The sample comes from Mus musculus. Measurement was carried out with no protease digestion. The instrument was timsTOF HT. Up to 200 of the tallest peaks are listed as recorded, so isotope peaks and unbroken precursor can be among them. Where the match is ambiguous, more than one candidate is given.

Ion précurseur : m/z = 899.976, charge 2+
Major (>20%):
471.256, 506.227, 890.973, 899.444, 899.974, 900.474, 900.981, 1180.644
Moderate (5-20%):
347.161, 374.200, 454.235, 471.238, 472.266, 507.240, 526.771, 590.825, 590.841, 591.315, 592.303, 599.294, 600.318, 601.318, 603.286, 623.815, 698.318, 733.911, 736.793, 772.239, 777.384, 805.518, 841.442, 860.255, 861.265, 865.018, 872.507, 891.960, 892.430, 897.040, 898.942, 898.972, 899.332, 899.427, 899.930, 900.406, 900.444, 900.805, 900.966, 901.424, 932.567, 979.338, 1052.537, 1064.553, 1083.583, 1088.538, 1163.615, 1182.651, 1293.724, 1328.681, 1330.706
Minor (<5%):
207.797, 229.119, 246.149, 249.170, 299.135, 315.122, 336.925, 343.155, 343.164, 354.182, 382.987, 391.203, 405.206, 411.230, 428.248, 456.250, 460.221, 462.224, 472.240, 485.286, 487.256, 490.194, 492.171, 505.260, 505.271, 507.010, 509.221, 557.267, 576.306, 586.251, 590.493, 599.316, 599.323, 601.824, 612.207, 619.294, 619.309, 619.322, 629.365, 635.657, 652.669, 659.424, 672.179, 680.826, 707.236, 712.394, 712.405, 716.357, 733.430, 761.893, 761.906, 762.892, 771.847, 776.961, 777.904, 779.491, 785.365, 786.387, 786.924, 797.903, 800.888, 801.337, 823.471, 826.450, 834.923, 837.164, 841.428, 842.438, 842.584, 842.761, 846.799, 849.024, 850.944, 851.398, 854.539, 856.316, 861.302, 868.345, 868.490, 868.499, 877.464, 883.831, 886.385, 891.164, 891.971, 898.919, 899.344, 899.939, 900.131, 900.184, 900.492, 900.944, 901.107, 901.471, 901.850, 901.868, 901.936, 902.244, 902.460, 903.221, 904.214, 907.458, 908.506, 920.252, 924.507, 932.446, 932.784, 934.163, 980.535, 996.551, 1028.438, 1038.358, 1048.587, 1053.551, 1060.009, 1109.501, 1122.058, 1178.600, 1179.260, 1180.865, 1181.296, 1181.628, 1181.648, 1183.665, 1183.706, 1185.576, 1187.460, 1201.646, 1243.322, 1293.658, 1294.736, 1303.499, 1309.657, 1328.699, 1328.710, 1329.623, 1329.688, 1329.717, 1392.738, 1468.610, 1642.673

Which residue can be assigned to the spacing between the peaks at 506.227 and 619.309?
Difference 113.082, in line with leucine or isoleucine (L/I) (residue mass 113.084).

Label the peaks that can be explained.
y2+ +QV 246.149, y3+ +Q 374.200, y4+ +P 471.256, y5+ +Q 599.316, y6+ +I 712.394, y7+ +R 868.490, y8+ +Q 996.551, y9+ +S 1083.583, y10+ +P 1180.644, y10++ 590.825, y11+ +L 1293.724, y13++ +ND 761.906, b3+ +YLN 391.203, b4+ +D 506.227, b5+ +L 619.309, b6+ +P 716.357, b11+ 1328.710, b14++ +PQQ 841.442, y2-NH3+ 229.119, y4-NH3+ 454.235, y10-NH3+ 1163.615, b10-NH3++ 592.303, a5+ 591.315, precursor-H2O++ 890.973, precursor++ 899.974, int. LND 343.164, int. SQRI 485.286, y11+ isotope 1294.736, b11+ isotope 1329.717

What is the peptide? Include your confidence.
YLNDLPSQRIQPQQV (99%)

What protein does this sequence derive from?
Peroxisomal acyl-coenzyme A oxidase 1 (Acox1, Q9R0H0), residues 454 to 468; it is shared, with other genes numbering 2.